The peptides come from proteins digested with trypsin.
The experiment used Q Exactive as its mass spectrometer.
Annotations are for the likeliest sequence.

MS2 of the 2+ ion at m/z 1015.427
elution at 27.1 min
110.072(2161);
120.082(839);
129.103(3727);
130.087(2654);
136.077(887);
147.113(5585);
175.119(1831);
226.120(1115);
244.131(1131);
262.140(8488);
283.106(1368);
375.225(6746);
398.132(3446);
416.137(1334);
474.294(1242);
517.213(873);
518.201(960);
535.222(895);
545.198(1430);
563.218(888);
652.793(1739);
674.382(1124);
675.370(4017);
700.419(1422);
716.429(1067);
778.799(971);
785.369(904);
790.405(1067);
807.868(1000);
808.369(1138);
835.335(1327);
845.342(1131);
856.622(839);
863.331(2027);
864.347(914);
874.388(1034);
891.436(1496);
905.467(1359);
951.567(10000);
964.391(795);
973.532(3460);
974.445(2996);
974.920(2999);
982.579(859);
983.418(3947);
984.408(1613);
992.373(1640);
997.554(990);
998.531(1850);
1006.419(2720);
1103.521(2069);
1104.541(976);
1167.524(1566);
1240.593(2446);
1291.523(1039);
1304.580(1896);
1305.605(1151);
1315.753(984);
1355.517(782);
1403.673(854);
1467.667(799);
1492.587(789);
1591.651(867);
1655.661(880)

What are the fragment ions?
- 147.113: y1
- 262.140: y2
- 375.225: y3
- 474.294: y4
- 675.370: y6
- 790.405: y7
- 891.436: y8
- 1167.524: y10
- 1304.580: y11
- 652.793: y11^2
- 1467.667: y12
- 807.868: y13^2
- 416.137: b4
- 563.218: b5
- 863.331: b7
- 992.373: b8
- 778.799: b13^2
- 129.103: y1-H2O
- 130.087: y1-NH3
- 244.131: y2-H2O
- 1103.521: y10-CH4SO
- 283.106: b3-H2O
- 398.132: b4-H2O
- 545.198: b5-H2O
- 835.335: a7
- 1006.419: precursor-H2O^2
- 110.072: imm. H
- 120.082: imm. F
- 136.077: imm. Y
- 808.369: y13^2 M+1

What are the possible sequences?
EGNDFYHEM(ox)TDSNVLDK (confident, 99%)